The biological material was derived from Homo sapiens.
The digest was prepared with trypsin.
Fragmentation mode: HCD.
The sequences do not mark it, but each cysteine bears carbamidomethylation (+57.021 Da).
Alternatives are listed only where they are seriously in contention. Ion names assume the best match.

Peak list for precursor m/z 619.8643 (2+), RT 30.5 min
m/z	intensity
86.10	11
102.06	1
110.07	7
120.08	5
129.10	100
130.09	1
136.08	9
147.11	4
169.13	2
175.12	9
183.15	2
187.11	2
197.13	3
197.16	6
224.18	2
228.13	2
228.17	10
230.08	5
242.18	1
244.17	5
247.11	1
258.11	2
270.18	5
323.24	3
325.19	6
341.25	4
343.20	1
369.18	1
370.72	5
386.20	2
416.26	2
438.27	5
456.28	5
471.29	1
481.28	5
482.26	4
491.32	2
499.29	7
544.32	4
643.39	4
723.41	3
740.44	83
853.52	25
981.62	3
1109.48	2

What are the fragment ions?
y1 +R at 175.12; y3 +LQ at 416.26; y4 +Q at 544.32; y5 +V at 643.39; y6 +P at 740.44; y6²⁺ at 370.72; y7 +L at 853.52; y8 +K at 981.62; y8²⁺ at 491.32; b2 +[Carbamyl]-DV at 258.11; b3 +K at 386.20; b4 +L at 499.29; y6-NH3 at 723.41; b3-NH3 at 369.18; b4-H2O at 481.28; b4-NH3 at 482.26; a4 at 471.29; PV-CO internal at 169.13; PV internal at 197.13; VQ internal at 228.13; VK internal at 228.17; KL internal at 242.18; PVQ internal at 325.19; VKL internal at 341.25; LPVQ internal at 438.27; imm(L/I) at 86.10

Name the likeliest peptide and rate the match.
[Carbamyl]-DVKLPVQLQR
Estimated confidence: almost certain
Could also be: n/a

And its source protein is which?
Stomatin (STOM, P27105), residues 196 to 205.

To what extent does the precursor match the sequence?
A theoretical m/z of 619.8644 puts the error at -0.2 ppm.